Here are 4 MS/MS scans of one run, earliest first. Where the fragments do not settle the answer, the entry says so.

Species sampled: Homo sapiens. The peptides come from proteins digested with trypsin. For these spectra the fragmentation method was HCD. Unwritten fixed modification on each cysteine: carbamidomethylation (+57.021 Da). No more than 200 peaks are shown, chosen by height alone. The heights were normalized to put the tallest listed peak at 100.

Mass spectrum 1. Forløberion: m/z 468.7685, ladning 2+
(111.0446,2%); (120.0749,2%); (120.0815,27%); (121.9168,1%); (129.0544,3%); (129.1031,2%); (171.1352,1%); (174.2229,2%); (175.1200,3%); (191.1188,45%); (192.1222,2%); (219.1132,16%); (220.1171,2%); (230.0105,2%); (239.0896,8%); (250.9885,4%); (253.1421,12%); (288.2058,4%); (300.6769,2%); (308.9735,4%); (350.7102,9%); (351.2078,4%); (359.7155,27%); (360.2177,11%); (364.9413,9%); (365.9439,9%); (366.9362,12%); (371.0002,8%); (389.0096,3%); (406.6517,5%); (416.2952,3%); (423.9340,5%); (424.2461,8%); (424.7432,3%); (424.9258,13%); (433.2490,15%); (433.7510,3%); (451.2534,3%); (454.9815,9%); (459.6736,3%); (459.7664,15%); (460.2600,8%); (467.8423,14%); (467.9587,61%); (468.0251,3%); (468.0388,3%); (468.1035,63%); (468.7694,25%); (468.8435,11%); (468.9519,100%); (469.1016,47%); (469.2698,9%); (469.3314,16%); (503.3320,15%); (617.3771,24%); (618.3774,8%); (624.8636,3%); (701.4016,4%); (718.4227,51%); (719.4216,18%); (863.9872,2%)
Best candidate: AFTNSKIR, near certain
Mods: none; Molecular formula: C41H69N13O12; Precursor mass error: +3.8 ppm; Precursor neutral mass: 935.522 Da; Residues the ladder does not order: none
Matched peaks:
120.0815	F immonium
175.1200	y1
191.1188	a2
192.1222	a2 13C
219.1132	b2
220.1171	b2 13C
288.2058	y2
300.6769	y5-NH3 2+
350.7102	y6-H2O 2+
359.7155	y6 2+
360.2177	y6 2+ 13C
416.2952	y3
424.2461	y7-H2O 2+
433.2490	y7 2+
433.7510	y7 2+ 13C
459.7664	p-H2O 2+
460.2600	p-NH3 2+
468.7694	p 2+
503.3320	y4
617.3771	y5
618.3774	y5 13C
701.4016	y6-NH3
718.4227	y6
719.4216	y6 13C

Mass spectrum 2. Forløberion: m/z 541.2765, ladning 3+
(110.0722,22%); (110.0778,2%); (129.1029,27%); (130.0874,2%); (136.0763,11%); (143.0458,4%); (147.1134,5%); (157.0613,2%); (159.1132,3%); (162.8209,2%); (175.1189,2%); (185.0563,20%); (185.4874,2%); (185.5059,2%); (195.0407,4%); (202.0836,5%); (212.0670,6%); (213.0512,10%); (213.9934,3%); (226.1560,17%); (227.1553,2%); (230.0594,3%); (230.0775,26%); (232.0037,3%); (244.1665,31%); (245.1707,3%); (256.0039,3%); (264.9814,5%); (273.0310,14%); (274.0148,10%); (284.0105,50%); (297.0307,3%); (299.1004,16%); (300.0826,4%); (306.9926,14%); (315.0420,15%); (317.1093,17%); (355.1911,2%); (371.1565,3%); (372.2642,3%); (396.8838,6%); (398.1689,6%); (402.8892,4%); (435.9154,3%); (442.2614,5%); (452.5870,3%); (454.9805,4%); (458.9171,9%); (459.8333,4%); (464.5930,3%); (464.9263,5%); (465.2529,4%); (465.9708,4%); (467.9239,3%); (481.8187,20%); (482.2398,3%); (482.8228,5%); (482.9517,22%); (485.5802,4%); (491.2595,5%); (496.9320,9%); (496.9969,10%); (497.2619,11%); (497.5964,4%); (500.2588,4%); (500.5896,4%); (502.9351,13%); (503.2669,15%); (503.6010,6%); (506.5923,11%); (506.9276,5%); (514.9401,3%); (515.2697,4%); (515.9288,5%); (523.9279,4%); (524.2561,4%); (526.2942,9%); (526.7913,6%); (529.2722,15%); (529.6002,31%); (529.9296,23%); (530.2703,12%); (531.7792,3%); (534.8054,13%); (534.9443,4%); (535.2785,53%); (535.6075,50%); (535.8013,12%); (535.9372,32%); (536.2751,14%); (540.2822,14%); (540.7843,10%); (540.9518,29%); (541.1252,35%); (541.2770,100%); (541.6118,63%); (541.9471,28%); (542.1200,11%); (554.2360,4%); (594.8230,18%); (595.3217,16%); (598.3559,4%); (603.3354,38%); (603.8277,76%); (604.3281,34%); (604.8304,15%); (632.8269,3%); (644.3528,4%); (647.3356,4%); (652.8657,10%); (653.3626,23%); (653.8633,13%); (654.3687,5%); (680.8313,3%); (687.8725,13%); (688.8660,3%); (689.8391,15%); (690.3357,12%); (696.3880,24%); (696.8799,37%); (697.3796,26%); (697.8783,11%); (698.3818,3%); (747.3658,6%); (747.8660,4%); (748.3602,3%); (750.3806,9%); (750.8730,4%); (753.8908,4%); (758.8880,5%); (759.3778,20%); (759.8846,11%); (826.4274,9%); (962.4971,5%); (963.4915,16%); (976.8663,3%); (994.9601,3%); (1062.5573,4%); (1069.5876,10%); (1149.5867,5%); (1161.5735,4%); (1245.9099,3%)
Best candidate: DNSVHWERPQ[+0.9840]KPK, near certain
Mods: deamidation on Q10; Molecular formula: C71H108N22O22; Precursor mass error: +4.2 ppm; Precursor neutral mass: 1620.808 Da; Residues the ladder does not order: E7-R8, P9-Q10
Matched peaks:
110.0722	H immonium
129.1029	y1-H2O
130.0874	y1-NH3
147.1134	y1
202.0836	a2
212.0670	b2-H2O
213.0512	b2-NH3
226.1560	y2-H2O
230.0775	b2
244.1665	y2
245.1707	y2 13C
299.1004	b3-H2O
300.0826	b3-NH3
317.1093	b3
372.2642	y3
398.1689	b4-H2O
442.2614	y7 2+
502.9351	y12 3+
503.2669	y12 3+ 13C
503.6010	y12 3+ 13C2
526.2942	y8-H2O 2+
526.7913	y8-H2O 2+ 13C
535.2785	p-H2O 3+
541.2770	p 3+
541.6118	p 3+ 13C
541.9471	p 3+ 13C2
594.8230	y9-H2O 2+
595.3217	y9-H2O 2+ 13C
598.3559	y5
603.8277	y9 2+
604.3281	y9 2+ 13C
604.8304	y9 2+ 13C2
644.3528	y10-H2O 2+
653.3626	y10 2+
653.8633	y10 2+ 13C
654.3687	y10 2+ 13C2
680.8313	b11-H2O 2+
687.8725	y11-H2O 2+
689.8391	b11 2+
690.3357	b11 2+ 13C
696.8799	y11 2+
697.3796	y11 2+ 13C
697.8783	y11 2+ 13C2
698.3818	y11 2+ 13C3
753.8908	y12 2+
1069.5876	y8

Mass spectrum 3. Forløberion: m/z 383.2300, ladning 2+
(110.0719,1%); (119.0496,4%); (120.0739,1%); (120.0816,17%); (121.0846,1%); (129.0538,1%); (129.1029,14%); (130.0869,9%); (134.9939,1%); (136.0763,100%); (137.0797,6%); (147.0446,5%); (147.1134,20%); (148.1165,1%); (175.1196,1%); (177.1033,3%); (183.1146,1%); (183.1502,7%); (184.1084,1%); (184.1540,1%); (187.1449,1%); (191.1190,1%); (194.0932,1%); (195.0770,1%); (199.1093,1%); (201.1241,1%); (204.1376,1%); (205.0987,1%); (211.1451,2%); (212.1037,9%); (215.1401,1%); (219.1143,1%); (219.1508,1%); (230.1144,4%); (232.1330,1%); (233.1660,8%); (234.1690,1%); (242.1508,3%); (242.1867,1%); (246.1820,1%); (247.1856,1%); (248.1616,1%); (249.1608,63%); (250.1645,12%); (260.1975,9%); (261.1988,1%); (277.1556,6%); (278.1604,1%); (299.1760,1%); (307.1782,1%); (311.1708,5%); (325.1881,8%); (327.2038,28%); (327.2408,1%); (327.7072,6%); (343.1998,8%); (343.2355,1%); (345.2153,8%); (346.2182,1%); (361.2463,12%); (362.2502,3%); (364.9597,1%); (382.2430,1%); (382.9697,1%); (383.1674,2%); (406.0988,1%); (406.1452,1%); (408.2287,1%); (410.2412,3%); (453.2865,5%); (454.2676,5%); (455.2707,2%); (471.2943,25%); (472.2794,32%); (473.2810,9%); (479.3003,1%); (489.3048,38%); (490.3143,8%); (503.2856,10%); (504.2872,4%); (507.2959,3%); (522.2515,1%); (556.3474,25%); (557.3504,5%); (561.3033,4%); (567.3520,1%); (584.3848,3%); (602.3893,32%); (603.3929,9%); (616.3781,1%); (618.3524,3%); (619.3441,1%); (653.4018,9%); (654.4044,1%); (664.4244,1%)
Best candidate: YIQTLK, likely / YLQTLK, long shot
The sequence fits with Ile and with Leu.
Precursor neutral mass: 764.445 Da
Matched peaks under the best match:
129.1029	y1-H2O
130.0869	y1-NH3
136.0763	Y immonium
137.0797	Y immonium 13C
147.1134	y1
148.1165	y1 13C
187.1449	internal TL-CO
212.1037	internal QT-H2O
215.1401	internal TL
230.1144	internal QT
242.1508	internal IQ
242.1867	y2-H2O
249.1608	a2
250.1645	a2 13C
260.1975	y2
261.1988	y2 13C
277.1556	b2
278.1604	b2 13C
325.1881	internal IQT-H2O
343.1998	internal IQT
343.2355	y3-H2O
361.2463	y3
362.2502	y3 13C
471.2943	y4-H2O
472.2794	y4-NH3
473.2810	y4-NH3 13C
489.3048	y4
584.3848	y5-H2O
602.3893	y5
603.3929	y5 13C
619.3441	b5

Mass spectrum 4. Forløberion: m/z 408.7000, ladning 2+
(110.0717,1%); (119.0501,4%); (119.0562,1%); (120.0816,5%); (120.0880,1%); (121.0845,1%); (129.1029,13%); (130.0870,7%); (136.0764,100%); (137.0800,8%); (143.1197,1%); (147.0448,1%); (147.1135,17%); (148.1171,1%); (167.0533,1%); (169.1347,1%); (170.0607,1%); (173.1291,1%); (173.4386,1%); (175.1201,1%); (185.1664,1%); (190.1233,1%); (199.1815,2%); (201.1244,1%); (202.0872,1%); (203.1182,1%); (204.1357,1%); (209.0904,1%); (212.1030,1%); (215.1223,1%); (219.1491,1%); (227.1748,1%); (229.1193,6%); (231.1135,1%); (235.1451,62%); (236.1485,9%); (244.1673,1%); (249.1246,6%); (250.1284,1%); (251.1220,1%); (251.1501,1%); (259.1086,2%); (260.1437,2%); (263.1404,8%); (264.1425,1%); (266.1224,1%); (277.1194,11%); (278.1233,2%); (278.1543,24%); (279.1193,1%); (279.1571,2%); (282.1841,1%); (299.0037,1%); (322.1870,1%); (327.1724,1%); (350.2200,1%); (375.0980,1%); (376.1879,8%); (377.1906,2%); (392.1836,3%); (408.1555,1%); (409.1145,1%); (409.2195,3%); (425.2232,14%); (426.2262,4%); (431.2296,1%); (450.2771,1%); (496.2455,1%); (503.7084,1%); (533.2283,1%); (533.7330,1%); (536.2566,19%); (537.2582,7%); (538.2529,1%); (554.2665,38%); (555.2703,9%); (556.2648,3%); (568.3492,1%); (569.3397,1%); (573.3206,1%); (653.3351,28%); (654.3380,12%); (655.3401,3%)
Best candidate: YVEFMK, very likely
Mods: none; Molecular formula: C39H57N7O10S; Precursor mass error: -4.1 ppm; Precursor neutral mass: 815.385 Da; Residues the ladder does not order: none
Matched peaks:
120.0816	F immonium
121.0845	F immonium 13C
129.1029	y1-H2O
130.0870	y1-NH3
136.0764	Y immonium
137.0800	Y immonium 13C
147.1135	y1
148.1171	y1 13C
201.1244	internal VE-CO
229.1193	internal VE
235.1451	a2
236.1485	a2 13C
249.1246	internal EF-CO
250.1284	internal EF-CO 13C
251.1220	internal FM-CO
259.1086	internal EF-H2O
260.1437	y2-H2O
263.1404	b2
264.1425	b2 13C
277.1194	internal EF
278.1233	internal EF 13C
278.1543	y2
279.1193	internal FM
279.1571	y2 13C
327.1724	y5 2+
376.1879	internal VEF
377.1906	internal VEF 13C
392.1836	b3
425.2232	y3
426.2262	y3 13C
536.2566	y4-H2O
537.2582	y4-H2O 13C
554.2665	y4
555.2703	y4 13C
653.3351	y5
654.3380	y5 13C
655.3401	y5 13C2